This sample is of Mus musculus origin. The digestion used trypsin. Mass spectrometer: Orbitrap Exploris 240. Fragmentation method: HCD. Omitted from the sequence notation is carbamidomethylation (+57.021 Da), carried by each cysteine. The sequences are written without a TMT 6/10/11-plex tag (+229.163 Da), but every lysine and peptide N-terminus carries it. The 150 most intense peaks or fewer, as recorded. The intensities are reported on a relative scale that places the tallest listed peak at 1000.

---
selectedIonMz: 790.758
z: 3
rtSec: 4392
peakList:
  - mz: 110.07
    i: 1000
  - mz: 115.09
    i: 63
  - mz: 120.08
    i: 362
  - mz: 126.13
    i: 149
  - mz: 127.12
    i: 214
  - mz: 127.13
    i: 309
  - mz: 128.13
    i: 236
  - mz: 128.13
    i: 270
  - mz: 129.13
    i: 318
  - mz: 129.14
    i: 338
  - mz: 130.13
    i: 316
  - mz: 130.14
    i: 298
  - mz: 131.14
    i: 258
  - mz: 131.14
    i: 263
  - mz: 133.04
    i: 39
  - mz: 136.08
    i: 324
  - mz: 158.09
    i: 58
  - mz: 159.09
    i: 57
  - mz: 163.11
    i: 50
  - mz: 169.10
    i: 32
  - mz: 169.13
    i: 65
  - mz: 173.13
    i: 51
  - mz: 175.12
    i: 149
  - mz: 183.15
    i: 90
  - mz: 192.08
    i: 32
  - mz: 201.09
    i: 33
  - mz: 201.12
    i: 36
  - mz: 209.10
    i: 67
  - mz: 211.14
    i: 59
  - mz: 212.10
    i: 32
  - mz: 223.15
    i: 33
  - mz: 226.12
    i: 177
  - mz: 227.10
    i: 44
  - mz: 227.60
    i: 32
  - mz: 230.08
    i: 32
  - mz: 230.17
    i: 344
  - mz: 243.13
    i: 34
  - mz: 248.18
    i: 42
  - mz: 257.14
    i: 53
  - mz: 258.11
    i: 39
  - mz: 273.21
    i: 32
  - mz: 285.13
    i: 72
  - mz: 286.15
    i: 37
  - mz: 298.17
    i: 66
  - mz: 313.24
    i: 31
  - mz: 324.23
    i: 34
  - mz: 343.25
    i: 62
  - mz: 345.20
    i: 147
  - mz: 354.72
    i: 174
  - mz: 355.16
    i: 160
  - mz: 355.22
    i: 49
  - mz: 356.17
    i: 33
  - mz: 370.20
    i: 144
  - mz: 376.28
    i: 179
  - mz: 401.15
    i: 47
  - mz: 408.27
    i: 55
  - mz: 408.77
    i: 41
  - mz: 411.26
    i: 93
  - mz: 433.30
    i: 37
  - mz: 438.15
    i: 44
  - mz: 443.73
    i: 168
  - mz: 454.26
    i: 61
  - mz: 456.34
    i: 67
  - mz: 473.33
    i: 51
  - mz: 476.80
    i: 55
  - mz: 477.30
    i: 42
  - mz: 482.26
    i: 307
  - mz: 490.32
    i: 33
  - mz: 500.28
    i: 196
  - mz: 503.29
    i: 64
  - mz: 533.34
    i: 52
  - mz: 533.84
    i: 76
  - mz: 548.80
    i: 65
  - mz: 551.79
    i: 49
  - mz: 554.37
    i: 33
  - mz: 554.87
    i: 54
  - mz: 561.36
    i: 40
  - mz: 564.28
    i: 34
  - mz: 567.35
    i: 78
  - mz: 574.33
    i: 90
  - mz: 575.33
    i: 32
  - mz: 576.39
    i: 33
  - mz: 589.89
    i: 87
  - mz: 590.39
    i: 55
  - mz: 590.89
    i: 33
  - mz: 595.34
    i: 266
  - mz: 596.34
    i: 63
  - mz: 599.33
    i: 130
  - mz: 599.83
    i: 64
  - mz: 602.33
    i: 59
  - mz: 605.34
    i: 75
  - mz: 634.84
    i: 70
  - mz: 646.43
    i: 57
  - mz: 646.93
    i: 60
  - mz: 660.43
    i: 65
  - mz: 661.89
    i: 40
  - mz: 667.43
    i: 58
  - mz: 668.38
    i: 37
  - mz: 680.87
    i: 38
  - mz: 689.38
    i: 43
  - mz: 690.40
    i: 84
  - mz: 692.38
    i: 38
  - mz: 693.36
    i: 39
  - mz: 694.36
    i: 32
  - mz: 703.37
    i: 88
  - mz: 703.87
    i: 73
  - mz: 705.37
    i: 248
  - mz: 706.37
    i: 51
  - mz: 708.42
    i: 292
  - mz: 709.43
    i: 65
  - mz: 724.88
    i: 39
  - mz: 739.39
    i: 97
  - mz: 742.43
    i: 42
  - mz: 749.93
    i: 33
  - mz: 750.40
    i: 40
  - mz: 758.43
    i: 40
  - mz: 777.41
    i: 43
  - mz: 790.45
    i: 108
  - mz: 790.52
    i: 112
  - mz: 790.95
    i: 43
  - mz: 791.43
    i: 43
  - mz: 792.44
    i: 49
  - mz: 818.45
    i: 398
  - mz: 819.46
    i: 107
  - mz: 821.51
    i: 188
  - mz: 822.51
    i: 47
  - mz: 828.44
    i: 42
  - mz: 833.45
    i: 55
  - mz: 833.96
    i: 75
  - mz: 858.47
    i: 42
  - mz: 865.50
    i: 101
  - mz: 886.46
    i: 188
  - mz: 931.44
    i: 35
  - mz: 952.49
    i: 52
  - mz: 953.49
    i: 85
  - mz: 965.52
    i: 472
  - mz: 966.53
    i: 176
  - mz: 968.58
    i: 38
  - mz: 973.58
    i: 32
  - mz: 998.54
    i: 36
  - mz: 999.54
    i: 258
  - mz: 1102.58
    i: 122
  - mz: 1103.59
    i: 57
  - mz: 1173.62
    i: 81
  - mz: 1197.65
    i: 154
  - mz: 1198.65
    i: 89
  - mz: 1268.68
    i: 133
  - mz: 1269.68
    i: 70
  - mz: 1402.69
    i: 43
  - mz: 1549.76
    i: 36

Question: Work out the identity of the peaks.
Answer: Imm-H 110.07, Imm-F 120.08, reporter 126.13, reporter 127.12, reporter 127.13, reporter 128.13, reporter 128.13, reporter 129.13, reporter 129.14, reporter 130.13, reporter 130.14, reporter 131.14, reporter 131.14, y1-NH3+ 158.09, internal SL-CO 173.13, y1+ 175.12, internal SL 201.12, internal AH 209.10, internal ND 230.08, tag ion 230.17, internal HF-CO 257.14, internal HF 285.13, y3-NH3+ 286.15, b3++ 298.17, b1+ 345.20, b4++ 354.72, b4++ isotope 355.22, internal AHF 356.17, b5++ 411.26, a2+ 454.26, b2+ 482.26, y5+ 503.29, y10++ 551.79, a3+ 567.35, y6+ 574.33, y6+ isotope 575.33, b3+ 595.34, b3+ isotope 596.34, b8++ 599.33, b8++ isotope 599.83, b9++ 634.84, b10++ 703.37, b10++ isotope 703.87, y7+ 705.37, y7+ isotope 706.37, b4+ 708.42, b4+ isotope 709.43, y8+ 818.45, y8+ isotope 819.46, b5+ 821.51, b5+ isotope 822.51, b12++ 833.45, b12++ isotope 833.96, y9+ 965.52, y9+ isotope 966.53, b6+ 968.58, y10+ 1102.58, y10+ isotope 1103.59, y11+ 1173.62, b8+ 1197.65, b8+ isotope 1198.65, b9+ 1268.68, b9+ isotope 1269.68, y13+ 1402.69, y14+ 1549.76

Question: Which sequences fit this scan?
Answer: DHILLFNDAHFLMASLGAR 99%

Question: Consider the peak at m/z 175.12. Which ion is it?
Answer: The signal at m/z 175.12 is annotated y1+: the last residue (R), charge 1+.

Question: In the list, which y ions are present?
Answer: y1, y5, y6, y7, y8, y9, y10, y11, y13 and y14.

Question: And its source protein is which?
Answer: Tetratricopeptide repeat protein 38 (Ttc38, A3KMP2), residues 322 to 340.

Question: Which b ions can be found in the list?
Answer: b1, b2, b3, b4, b5, b6, b8, b9, b10 and b12.